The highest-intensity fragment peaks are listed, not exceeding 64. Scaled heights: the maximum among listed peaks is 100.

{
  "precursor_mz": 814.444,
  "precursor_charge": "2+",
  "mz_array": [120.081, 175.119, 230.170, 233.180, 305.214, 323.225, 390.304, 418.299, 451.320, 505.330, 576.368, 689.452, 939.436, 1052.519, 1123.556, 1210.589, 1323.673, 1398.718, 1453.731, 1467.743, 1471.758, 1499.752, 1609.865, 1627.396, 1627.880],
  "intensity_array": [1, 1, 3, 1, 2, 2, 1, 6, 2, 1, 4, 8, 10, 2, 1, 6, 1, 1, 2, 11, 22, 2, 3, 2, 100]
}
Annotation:
precursor: 1627.88
y8: 939.44
b4: 689.45
y11: 1210.59
b1: 418.30
b3: 576.37
whole tag: 305.21
y9: 1052.52
b2: 505.33
y10: 1123.56
a1: 390.30
y1: 175.12
immonium F: 120.08
Candidate peptides:
1) (+304.21)-LSAIPVSSFC(+57.02)SR [0.90]
Modified residues: a TMTpro tag on the N-terminus and carbamidomethylation on C10
Molecular formula: C65[13C]7H119N17[15N]2O21S
Monoisotopic mass: 1626.8724 Da
Matched intensity: 74%
From protein: Kynurenine--oxoglutarate transaminase 3 (KYAT3, A0A9F2KUG3)
Taxon: Python bivittatus
Observed mass: 1626.873 Da
Order taken from the database: P5-S11

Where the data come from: Source species: Python bivittatus. The sample: material: heart ventricle tissue; mixed: pooled feeding timepoints (TMT multiplex). The peptides result from digestion with trypsin. The data come from Q Exactive HF-X. The software merged each recognised isotope cluster into one peak at charge 1.